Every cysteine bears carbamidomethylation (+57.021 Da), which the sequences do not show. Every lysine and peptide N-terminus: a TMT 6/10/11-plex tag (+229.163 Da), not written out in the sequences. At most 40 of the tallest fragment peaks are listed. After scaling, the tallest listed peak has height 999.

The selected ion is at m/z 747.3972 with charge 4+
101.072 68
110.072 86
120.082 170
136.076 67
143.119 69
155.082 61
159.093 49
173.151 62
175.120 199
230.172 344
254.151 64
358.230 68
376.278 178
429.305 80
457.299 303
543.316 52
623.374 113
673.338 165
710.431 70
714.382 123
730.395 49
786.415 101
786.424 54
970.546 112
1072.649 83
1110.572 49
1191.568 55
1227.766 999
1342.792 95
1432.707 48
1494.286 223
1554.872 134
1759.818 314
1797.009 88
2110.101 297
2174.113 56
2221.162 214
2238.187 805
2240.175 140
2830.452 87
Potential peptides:
- AGVPCVPGSDGALPDDPKEILATAR + a sodium ion in place of a proton (+21.982 Da) (site open) 0.40
- none of these 0.60
What each peak is: y1 at 175.12, whole tag at 230.17, internal GVP at 254.15, b2 at 358.23, a3 at 429.31, b3 at 457.30, b5 at 714.38, b10 at 1191.57, y9 at 1227.77, y10 at 1342.79, b13 at 1432.71, y12 at 1554.87, b16 at 1759.82, y19 at 2174.11

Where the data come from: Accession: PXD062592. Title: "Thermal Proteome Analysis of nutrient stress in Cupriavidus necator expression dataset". The biological source of the sample is Cupriavidus necator H16. The sample: strain: H16; material: cells. Digestion was done with trypsin. Mass spectrometer used: Q Exactive. Processing: isotope clusters collapsed and converted to charge 1; other peaks left as measured.